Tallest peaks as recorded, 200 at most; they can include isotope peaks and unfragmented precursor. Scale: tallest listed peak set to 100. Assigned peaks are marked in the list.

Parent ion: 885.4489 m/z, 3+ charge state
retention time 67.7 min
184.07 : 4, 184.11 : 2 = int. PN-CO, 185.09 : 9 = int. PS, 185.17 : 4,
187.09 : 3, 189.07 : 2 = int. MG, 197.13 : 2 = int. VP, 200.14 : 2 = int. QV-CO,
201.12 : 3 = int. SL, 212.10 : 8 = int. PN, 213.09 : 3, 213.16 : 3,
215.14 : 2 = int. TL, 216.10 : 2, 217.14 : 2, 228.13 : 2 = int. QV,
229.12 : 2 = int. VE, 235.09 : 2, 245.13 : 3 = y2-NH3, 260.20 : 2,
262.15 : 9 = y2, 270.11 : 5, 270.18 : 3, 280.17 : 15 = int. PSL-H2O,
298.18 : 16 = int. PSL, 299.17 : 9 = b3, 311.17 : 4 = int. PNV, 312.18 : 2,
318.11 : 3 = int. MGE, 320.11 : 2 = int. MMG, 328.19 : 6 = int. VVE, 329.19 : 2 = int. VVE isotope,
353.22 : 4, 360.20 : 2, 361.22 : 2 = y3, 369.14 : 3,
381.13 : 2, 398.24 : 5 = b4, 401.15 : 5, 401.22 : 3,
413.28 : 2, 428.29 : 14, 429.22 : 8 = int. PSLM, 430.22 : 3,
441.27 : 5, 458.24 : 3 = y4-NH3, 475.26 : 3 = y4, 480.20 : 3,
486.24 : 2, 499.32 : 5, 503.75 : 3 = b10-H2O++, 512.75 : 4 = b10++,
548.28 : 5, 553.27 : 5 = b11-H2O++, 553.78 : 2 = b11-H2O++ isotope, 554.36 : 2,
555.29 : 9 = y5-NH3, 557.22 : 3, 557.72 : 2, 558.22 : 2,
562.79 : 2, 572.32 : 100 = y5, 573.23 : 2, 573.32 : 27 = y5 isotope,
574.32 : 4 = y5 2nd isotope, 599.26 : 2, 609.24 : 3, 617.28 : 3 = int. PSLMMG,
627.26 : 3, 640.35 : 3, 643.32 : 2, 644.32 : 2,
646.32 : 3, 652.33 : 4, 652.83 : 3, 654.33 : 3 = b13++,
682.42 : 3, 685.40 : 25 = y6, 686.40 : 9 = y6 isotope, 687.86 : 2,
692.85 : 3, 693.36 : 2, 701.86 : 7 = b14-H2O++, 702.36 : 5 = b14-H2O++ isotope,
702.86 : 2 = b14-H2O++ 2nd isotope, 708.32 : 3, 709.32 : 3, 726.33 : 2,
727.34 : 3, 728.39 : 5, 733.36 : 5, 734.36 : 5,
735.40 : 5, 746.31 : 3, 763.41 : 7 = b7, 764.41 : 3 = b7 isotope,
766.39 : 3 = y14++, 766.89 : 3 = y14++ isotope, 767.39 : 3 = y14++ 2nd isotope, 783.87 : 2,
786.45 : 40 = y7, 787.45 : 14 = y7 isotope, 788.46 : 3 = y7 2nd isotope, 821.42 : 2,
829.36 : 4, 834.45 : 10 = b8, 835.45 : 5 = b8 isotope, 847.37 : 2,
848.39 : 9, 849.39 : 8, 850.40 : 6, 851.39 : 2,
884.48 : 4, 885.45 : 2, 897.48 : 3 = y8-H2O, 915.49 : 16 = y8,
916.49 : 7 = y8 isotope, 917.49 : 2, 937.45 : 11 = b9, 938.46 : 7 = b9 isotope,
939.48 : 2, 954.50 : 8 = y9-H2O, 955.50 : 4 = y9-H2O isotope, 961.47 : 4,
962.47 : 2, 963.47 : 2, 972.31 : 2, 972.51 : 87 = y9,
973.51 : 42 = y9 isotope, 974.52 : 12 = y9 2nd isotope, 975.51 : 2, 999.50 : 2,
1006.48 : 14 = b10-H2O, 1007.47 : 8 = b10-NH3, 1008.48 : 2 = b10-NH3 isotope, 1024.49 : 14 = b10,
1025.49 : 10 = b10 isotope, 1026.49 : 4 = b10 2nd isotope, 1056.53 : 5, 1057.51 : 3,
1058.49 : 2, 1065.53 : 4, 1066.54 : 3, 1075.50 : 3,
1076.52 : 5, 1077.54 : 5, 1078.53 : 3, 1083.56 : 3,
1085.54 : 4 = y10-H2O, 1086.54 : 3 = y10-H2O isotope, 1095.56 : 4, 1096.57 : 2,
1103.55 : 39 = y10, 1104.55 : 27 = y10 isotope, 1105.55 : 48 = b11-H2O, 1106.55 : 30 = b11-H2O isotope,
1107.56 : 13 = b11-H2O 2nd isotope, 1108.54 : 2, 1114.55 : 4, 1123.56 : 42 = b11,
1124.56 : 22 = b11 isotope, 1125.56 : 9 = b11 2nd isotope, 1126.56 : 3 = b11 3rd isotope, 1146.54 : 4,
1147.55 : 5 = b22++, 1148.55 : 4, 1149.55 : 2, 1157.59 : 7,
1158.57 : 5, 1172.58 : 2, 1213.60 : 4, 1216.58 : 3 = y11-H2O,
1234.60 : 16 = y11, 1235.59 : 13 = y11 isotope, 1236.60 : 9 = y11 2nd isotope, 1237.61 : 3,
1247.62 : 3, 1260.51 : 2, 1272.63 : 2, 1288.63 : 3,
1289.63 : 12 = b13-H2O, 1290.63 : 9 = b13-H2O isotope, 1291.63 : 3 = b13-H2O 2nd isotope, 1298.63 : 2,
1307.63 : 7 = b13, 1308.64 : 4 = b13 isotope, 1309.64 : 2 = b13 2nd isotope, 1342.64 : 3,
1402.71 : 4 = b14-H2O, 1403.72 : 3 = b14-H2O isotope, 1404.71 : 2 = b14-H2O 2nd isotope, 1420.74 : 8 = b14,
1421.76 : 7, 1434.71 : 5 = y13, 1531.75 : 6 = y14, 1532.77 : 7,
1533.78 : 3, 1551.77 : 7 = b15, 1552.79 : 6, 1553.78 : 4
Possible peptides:
1) GLQVVEHACSVPSLMMGETLPNVSR, 90%
Modified residues: none
Elemental formula: C112H188N32O36S3
Explained intensity: 74%
Backbone bonds with an ion: 19 of 24
Precursor neutral mass: 2653.325 Da

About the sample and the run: Enzyme: trypsin. The method of fragmentation was HCD.